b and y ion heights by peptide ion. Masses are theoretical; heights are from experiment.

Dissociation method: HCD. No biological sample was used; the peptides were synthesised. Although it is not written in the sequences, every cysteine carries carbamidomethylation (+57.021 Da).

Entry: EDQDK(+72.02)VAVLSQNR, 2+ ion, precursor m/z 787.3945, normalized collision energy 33
175.12	97	y1
245.08	10	b2
289.16	50	y2
373.14	25	b3
394.18	12	b6++
417.22	34	y3
488.16	26	b4
504.25	272	y4
617.34	368	y5
688.28	61	b5
716.40	245	y6
722.87	17	y12++
787.44	999	y7
858.38	19	b7
886.51	440	y8
1086.63	124	y9
1201.65	138	y10

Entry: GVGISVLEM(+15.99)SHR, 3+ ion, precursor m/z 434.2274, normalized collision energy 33
156.59	24	y2++
157.10	493	b2
175.12	999	y1
214.12	173	b3
273.63	24	y4++
312.18	124	y2
338.15	39	y5++
394.69	252	y6++
399.21	165	y3
414.23	95	b5
444.22	27	y7++
487.74	144	y8++
546.25	275	y4
572.79	34	y10++
675.29	592	y5
788.37	721	y6
887.44	101	y7
974.47	346	y8

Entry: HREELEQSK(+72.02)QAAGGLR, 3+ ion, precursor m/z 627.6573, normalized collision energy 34
175.12	647	y1
276.63	87	b4++
288.20	40	y2
294.17	45	b2
333.17	104	b5++
345.22	66	y3
397.69	212	b6++
402.25	319	y4
461.72	323	b7++
473.28	558	y5
505.24	66	b8++
544.32	901	y6
552.25	190	b4
605.30	153	b9++
665.34	135	b5
669.33	214	b10++
672.38	999	y7
704.84	40	b11++
794.38	404	b6
872.49	244	y8
922.44	281	b7
959.53	331	y9
1009.47	264	b8
1087.59	84	y10
1209.59	102	b9

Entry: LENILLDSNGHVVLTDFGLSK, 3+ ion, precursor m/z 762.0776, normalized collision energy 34
147.11	334	y1
234.14	482	y2
243.13	928	b2
347.23	136	y3
357.18	999	b3
404.25	261	y4
470.26	214	b4
551.32	437	y5
583.34	56	b5
666.35	134	y6
767.39	216	y7
794.90	200	y15++
851.44	378	y16++
880.48	357	y8
907.99	227	y17++
979.55	457	y9
1078.61	261	y10
1215.67	99	y11
1272.69	128	y12
1473.77	41	y14
1588.80	73	y15
1701.88	50	y16

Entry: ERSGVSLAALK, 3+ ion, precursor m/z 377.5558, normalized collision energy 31
147.11	214	y1
201.64	4	y4++
215.61	4	b4++
258.18	16	y5++
260.20	144	y2
286.15	29	b2
301.70	12	y6++
308.66	15	b6++
331.23	130	y3
365.20	1	b7++
373.18	23	b3
402.27	416	y4
430.20	240	b4
436.24	999	b9++
515.36	107	y5
529.27	207	b5
602.39	160	y6
616.30	153	b6
729.39	19	b7
800.43	4	b8
871.46	1	b9
1001.61	1	y10

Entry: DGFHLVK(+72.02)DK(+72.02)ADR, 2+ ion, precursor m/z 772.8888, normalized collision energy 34
173.06	20	b2
175.12	459	y1
290.15	29	y2
320.12	13	b3
361.18	58	y3
457.18	552	b4
561.30	373	y4
570.27	341	b5
613.33	384	y9++
669.34	158	b6
676.33	212	y5
686.86	41	y10++
715.38	114	y11++
869.45	62	b7
876.44	621	y6
975.51	999	y7
984.48	58	b8
1088.59	843	y8
1184.59	28	b9
1225.65	150	y9
1255.63	18	b10
1370.66	27	b11

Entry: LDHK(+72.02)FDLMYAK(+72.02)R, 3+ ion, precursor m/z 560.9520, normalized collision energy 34
175.12	158	y1
223.64	14	y3++
229.12	30	b2
283.65	4	b4++
305.17	47	y4++
357.18	5	b5++
366.18	70	b3
370.69	8	y5++
375.24	118	y2
414.70	95	b6++
427.23	5	y6++
446.27	448	y3
471.24	13	b7++
566.29	126	b4
609.34	999	y4
713.36	75	b5
740.38	323	y5
828.39	374	b6
853.46	46	y6
941.47	259	b7
968.49	15	y7
1072.51	47	b8